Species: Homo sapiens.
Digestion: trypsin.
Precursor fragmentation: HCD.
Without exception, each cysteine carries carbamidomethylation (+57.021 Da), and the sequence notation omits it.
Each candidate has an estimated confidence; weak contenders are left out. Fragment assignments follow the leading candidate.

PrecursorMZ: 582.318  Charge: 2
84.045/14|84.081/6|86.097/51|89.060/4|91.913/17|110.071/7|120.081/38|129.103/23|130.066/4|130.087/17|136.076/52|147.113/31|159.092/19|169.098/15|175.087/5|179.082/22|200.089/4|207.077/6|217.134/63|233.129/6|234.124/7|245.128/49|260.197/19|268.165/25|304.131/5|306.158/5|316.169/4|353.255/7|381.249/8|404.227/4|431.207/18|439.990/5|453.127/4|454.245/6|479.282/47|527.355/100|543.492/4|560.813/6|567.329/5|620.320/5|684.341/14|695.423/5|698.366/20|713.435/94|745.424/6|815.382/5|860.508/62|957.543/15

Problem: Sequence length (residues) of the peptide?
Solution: Length: 9 residues.

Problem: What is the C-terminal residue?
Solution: Lysine, written K.

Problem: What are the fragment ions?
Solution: 147.113 is y1 +K; 260.197 is y2 +I; 527.355 is y5 +PAV; 713.435 is y6 +W; 860.508 is y7 +F; 479.282 is y8++ +P; 207.077 is b1 +(+43.01)-Y; 304.131 is b2 +P; 129.103 is y1-H2O; 130.087 is y1-NH3; 179.082 is a1; 169.098 is int(PA); 217.134 is int(PF-CO); 245.128 is int(PF); 268.165 is int(PAV); 381.249 is int(PAVI); 431.207 is int(PFW); 454.245 is int(WPAV); 698.366 is int(PFWPAV); 84.081 is K-NH3 immonium; 86.097 is L/I immonium; 120.081 is F immonium; 136.076 is Y immonium; 159.092 is W immonium

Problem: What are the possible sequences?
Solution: (+43.01)-YPFWPAVIK - 0.99

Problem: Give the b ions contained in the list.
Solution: b1 and b2.